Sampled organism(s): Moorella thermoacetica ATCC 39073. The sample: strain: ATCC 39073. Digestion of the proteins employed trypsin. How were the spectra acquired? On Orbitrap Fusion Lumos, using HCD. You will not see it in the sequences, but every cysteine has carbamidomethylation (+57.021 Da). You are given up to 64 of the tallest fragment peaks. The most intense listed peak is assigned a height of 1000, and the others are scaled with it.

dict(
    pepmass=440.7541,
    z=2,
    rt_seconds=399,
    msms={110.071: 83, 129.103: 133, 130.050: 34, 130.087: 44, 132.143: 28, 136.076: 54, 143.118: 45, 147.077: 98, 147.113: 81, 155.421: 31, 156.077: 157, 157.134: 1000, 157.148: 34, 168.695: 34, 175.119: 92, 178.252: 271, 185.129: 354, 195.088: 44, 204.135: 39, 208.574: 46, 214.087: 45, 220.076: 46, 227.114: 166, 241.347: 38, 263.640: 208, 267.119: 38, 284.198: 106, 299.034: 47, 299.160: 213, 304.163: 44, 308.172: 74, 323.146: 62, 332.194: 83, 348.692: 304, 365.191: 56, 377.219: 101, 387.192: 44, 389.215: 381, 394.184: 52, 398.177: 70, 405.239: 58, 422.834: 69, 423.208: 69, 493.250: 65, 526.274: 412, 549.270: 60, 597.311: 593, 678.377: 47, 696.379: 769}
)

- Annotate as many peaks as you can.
  - 147.113: y1 +K
- 204.135: y2 +G
- 332.194: y4 +GA
- 389.215: y5 +G
- 526.274: y6 +H
- 263.640: y6++
- 597.311: y7 +A
- 299.160: y7++
- 696.379: y8 +V
- 348.692: y8++
- 405.239: y9++ +I
- 185.129: b2 +AI
- 284.198: b3 +V
- 129.103: y1-H2O
- 130.087: y1-NH3
- 157.134: a2
- 195.088: internal HG
- 308.172: internal VAH
- 323.146: internal AHGG
- 365.191: internal VAHG
- 110.071: imm(H)

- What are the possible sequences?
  {"AIVAHGGAGK": 0.99}

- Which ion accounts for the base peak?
  At m/z 157.134: a2, corresponding to the first 2 residues (AI), charge 1+, minus CO.